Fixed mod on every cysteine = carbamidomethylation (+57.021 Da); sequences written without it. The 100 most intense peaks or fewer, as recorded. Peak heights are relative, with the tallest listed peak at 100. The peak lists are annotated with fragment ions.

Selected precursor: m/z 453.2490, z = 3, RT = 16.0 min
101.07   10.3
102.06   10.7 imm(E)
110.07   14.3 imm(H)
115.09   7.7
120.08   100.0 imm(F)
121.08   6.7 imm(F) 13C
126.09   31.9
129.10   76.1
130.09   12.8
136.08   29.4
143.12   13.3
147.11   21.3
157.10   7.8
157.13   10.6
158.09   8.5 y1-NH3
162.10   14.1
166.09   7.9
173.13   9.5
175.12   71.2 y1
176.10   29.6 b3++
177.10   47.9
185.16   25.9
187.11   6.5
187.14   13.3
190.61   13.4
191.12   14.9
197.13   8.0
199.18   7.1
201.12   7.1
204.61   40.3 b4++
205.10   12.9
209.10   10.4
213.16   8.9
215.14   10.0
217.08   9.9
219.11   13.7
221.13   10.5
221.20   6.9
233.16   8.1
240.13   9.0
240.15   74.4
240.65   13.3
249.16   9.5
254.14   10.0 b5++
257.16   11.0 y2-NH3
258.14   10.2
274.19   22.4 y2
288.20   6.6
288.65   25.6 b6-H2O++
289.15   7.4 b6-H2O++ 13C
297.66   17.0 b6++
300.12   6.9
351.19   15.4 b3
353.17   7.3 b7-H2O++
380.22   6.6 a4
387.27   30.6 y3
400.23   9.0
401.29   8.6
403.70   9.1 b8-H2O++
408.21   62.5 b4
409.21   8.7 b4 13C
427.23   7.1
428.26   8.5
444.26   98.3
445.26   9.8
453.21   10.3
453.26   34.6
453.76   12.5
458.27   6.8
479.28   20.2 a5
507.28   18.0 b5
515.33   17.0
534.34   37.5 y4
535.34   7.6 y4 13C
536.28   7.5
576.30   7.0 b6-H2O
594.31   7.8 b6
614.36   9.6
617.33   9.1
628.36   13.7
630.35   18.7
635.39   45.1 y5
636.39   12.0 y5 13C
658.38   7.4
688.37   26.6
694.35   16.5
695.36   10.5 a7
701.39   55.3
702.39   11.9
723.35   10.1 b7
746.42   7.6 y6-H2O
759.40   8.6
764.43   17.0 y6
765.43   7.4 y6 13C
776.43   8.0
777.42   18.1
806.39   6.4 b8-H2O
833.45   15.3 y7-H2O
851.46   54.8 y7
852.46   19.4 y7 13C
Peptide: RGHGVSETFIVR [99%]
Mods: none
Chemical formula: C59H96N20O17
Monoisotopic mass: 1356.7262 Da
Precursor mass error: -0.8 ppm
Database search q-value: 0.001

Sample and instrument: Sample details: organism: Homo sapiens; material: ancient dental calculus; protein fraction: insoluble (GuHCl). Protease: trypsin.